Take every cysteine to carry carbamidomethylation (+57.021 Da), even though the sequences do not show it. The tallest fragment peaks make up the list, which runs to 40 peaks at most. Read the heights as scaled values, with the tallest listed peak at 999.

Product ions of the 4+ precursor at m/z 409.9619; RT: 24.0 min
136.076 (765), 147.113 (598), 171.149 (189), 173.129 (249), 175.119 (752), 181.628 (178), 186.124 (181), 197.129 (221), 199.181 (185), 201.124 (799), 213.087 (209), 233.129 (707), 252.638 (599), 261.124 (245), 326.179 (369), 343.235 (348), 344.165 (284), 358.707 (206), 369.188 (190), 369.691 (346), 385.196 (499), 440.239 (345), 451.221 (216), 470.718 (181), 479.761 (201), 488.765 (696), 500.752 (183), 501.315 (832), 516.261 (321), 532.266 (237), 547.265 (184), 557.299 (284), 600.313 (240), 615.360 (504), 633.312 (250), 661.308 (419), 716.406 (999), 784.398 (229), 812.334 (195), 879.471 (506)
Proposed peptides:
* GGNRFEPYTNPTKR - very high, 99%
Modified residues: none; Formula: C71H109N23O22; Calculated mass: 1635.8118 Da; Precursor neutral mass: 1635.818 Da; Residues the ladder does not order: G1-R4, P11-K13
Identified fragments: 136.076: immonium Y, 175.119: y1+, 233.129: int. PY-CO, 261.124: int. PY, 326.179: y8+++, 358.707: y6++, 385.196: b4+, 440.239: y7++, 479.761: y8-H2O++, 488.765: y8++, 501.315: y4+, 532.266: b5+, 547.265: int. NRFE, 615.360: y5+, 633.312: a6+, 661.308: b6+, 716.406: y6+, 879.471: y7+

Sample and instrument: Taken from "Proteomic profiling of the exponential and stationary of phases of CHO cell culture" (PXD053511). Organism of origin: Cricetulus griseus. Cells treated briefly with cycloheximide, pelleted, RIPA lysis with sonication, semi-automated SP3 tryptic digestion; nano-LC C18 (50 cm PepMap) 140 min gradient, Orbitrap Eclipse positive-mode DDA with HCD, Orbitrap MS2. Sample details: strain: CHO-K1GS (non-antibody producing); material: cell pellet; medium: CD FortiCHO with 4 mM L-glutamine; treatment: cycloheximide before harvest; dose: 100 µg/ml for 5 min; time: 96 h (exponential phase). The peptides come from proteins digested with trypsin. The fragmentation method was HCD, and the measurements were made on Orbitrap Eclipse.